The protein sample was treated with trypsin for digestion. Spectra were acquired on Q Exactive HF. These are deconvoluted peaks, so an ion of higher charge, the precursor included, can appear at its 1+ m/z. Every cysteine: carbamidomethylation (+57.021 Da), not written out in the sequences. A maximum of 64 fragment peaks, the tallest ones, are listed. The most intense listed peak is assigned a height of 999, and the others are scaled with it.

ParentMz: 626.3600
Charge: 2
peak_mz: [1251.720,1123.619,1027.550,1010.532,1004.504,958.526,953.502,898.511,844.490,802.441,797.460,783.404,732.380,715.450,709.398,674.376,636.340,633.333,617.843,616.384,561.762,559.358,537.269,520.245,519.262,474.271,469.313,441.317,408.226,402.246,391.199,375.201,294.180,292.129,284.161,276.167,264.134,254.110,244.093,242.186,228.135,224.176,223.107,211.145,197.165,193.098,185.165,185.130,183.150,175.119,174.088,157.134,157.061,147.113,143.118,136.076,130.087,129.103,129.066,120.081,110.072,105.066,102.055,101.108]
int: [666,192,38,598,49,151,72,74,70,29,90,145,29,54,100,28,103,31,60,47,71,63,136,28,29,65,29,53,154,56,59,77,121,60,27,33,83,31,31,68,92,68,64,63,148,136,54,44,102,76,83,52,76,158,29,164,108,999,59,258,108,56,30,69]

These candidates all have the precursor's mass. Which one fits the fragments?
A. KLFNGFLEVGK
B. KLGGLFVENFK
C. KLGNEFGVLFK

The answer is B. For the b and y ions, the match counts are 4 for A, 15 for B and 7 for C.

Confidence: secure
Assigned peaks:
101.108 a1
102.055 imm(E)
120.081 imm(F)
129.103 y1-H2O
130.087 y1-NH3
147.113 y1
224.176 b2-H2O
228.135 internal-LGG
242.186 b2
294.180 y2
375.201 internal-GGLF
391.199 y3-NH3
408.226 y3
441.317 a5
469.313 b5
519.262 y4-H2O
520.245 y4-NH3
537.269 y4
616.384 b6
617.843 parent-NH3^2+
636.340 y5
715.450 b7
783.404 y6
844.490 b8
953.502 y8
958.526 b9
1010.532 y9
1123.619 y10